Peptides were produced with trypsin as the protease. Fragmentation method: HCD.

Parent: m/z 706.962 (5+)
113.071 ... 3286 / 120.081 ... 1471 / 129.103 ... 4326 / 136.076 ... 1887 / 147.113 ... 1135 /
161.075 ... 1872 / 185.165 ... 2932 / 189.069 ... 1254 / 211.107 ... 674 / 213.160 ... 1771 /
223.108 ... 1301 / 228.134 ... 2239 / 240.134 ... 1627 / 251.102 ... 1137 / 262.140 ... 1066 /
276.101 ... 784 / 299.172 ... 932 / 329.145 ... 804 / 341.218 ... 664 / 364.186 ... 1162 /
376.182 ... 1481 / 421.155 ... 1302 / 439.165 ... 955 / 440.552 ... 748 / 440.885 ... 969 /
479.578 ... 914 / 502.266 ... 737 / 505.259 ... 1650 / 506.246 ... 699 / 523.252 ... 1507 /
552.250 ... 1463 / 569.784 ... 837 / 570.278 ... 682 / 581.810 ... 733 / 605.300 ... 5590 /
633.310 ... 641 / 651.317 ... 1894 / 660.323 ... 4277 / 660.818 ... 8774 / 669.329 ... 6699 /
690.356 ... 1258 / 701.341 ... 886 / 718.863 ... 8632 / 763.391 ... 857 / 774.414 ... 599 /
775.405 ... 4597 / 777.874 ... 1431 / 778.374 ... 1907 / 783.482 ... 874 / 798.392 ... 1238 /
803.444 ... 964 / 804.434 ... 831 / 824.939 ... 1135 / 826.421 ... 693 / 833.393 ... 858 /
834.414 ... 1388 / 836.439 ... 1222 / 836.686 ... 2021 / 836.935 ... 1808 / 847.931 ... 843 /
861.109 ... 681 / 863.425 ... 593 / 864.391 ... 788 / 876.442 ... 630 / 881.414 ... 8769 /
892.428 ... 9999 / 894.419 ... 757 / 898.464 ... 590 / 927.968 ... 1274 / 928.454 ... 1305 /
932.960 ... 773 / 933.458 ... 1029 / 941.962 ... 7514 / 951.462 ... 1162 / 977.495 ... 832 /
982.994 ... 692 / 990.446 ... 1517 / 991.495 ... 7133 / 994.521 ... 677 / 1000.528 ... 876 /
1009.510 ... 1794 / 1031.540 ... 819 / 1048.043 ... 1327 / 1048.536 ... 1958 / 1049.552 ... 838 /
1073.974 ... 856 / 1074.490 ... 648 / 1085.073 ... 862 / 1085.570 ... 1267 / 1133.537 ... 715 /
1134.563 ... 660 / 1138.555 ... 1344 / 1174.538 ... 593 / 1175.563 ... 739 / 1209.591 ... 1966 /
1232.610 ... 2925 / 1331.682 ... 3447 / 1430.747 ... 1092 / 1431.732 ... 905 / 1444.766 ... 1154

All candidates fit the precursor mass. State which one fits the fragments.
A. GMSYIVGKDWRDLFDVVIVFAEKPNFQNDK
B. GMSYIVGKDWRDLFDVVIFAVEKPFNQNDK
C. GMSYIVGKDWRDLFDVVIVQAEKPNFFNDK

Answer: C (GMSYIVGKDWRDLFDVVIVQAEKPNFFNDK). How many b and y ions does each candidate match? 20 for A, 19 for B and 28 for C.

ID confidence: 98%
Explained peaks: imm F at 120.08, y1-H2O+ at 129.10, imm Y at 136.08, y1+ at 147.11, a2+ at 161.08, internal-IV-CO at 185.17, b2+ at 189.07, internal-IV at 213.16, internal-SY-CO at 223.11, internal-VQ at 228.13, internal-SY at 251.10, y2+ at 262.14, b3+ at 276.10, internal-VQA at 299.17, internal-QAE at 329.15, internal-IVQ at 341.22, internal-SYI at 364.19, y3+ at 376.18, b4-H2O+ at 421.16, b4+ at 439.17, y12+++ at 479.58, y8++ at 505.26, y4+ at 523.25, b5+ at 552.25, y9++ at 569.78, y10++ at 605.30, b6-H2O+ at 633.31, b6+ at 651.32, y11-H2O++ at 660.32, y11-NH3++ at 660.82, y11++ at 669.33, y12++ at 718.86, y13++ at 775.41, y14++ at 824.94, b8+ at 836.44, y7-NH3+ at 864.39, y7+ at 881.41, b15++ at 892.43, b16-H2O++ at 932.96, b9-H2O+ at 933.46, b16++ at 941.96, b9+ at 951.46, b17++ at 991.50, y8+ at 1009.51, y26+++ at 1031.54, b18++ at 1048.04, b18++ isotope at 1048.54, y9+ at 1138.56, y10+ at 1209.59, y24-H2O++ at 1431.73